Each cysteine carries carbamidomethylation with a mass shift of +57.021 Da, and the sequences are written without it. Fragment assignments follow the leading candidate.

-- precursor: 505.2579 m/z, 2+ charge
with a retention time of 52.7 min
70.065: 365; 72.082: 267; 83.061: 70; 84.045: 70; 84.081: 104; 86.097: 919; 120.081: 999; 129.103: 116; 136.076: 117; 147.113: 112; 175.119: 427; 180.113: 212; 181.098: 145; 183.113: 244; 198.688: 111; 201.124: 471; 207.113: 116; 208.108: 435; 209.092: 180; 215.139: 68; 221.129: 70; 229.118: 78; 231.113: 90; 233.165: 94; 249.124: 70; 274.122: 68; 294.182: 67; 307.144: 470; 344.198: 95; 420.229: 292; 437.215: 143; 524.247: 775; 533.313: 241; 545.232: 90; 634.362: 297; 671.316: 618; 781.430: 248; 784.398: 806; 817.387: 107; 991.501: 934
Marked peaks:
P immonium: 70.065
Q-NH3 immonium: 84.045
L/I immonium: 86.097
F immonium: 120.081
y1: 175.119
b2-H2O: 208.108
b2-NH3: 209.092
y3: 437.215
y4: 524.247
y5: 671.316
y6: 784.398
b7-H2O: 817.387
Candidate: QPLFSFDR (0.99)
Modified residues: none | Molecular formula: C47H68N12O13 | Theoretical neutral mass: 1008.5029 Da | Mass error: -1.6 ppm | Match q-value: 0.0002 | Neutral mass: 1008.501 Da

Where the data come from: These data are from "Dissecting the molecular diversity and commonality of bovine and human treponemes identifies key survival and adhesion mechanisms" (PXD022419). Sample details: organism: Treponema phagedenis; material: cell pellet. The peptides come from proteins digested with trypsin. Note that the instrument was Q Exactive.